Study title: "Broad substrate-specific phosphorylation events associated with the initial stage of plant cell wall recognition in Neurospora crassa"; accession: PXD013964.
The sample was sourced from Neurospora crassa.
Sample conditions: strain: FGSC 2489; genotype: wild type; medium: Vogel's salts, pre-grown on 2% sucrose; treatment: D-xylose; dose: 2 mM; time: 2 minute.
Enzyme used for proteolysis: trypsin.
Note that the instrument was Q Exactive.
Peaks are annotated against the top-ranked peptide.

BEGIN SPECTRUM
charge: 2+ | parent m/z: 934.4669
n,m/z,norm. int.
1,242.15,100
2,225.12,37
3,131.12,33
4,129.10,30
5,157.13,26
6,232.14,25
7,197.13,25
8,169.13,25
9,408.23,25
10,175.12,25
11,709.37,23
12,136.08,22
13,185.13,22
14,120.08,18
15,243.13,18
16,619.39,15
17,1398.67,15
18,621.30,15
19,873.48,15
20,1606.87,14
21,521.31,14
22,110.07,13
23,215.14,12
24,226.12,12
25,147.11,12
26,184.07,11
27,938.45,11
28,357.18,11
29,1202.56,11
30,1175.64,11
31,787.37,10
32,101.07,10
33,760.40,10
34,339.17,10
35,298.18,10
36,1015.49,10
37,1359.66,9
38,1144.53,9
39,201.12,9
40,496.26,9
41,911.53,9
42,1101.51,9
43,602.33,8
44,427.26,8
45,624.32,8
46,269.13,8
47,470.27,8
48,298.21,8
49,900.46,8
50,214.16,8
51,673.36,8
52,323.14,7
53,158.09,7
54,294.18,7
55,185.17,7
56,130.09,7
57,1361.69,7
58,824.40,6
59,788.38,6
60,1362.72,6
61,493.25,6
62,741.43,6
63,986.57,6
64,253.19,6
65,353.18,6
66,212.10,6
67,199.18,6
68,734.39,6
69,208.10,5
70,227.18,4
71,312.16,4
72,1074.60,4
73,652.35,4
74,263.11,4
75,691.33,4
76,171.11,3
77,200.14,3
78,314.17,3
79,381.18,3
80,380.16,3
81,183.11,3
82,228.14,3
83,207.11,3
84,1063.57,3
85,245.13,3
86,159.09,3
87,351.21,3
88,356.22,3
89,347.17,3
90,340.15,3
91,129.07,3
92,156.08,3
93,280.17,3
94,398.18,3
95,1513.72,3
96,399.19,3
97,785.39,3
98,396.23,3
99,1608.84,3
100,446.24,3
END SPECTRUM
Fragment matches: 101.07 [immonium Q]; 120.08 [immonium F]; 129.10 [y1-H2O]; 130.09 [y1-NH3]; 136.08 [immonium Y]; 147.11 [y1]; 214.16 [a2]; 225.12 [b2-NH3]; 228.14 [internal IGG]; 242.15 [b2]; 280.17 [internal PVT-H2O]; 294.18 [y2]; 298.18 [internal PVT]; 312.16 [internal DPV]; 351.21 [y3]; 357.18 [internal QLD]; 408.23 [y4]; 470.27 [b4]; 521.31 [y5]; 652.35 [y6]; 691.33 [y13-NH3²⁺]; 709.37 [y7]; 824.40 [y8]; 938.45 [y9]; 1101.51 [y10]; 1202.56 [y11]; 1398.67 [y13]; 1513.72 [y14]
Proposed peptide: IQLDPVTYNN[+0.9840]GMIGGFK [99%]
Modified residues: deamidation on N10
Precursor error: +0.4 ppm
Cleavages seen: 14 of 16
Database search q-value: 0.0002
Taxon: Neurospora crassa
Precursor neutral mass: 1866.919 Da
Order taken from the database: I1-Q2, P5-V6